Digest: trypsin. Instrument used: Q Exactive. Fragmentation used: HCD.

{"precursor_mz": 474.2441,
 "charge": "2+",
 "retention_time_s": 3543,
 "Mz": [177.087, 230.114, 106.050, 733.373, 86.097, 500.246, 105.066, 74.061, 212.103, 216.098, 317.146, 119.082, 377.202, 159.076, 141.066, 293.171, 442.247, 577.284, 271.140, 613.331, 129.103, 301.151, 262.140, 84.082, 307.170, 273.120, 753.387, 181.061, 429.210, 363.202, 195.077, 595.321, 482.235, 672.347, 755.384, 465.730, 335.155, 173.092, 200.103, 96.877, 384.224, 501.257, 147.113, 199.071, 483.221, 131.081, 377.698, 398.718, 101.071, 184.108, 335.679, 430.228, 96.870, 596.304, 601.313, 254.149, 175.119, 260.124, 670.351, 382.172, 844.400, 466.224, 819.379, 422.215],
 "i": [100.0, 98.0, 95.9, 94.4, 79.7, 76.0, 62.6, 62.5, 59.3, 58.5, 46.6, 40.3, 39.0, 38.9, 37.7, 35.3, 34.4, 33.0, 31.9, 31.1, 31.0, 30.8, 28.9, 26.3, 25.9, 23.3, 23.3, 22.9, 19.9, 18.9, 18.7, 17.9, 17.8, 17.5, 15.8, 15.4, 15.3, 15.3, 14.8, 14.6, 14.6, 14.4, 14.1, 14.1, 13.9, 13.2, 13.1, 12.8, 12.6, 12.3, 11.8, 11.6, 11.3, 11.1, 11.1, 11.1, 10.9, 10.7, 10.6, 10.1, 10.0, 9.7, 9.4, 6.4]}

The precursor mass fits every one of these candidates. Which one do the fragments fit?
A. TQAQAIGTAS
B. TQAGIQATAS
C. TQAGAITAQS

Candidate A.

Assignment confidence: near certain, 99%
Peak identities:
177.087 y2
230.114 b2
106.050 y1
86.097 immonium L/I
500.246 b5
74.061 a1
212.103 b2-H2O
317.146 y4-H2O
159.076 y2-H2O
271.140 int. AQA
613.331 b6
301.151 b3
753.387 b8-H2O
429.210 b4
595.321 b6-H2O
482.235 b5-H2O
465.730 precursor-NH3++
335.155 y4
173.092 int. TA
200.103 int. QA
384.224 int. AQAI
483.221 b5-NH3
101.071 immonium Q
430.228 y5-H2O
596.304 b6-NH3
260.124 y3-H2O
670.351 b7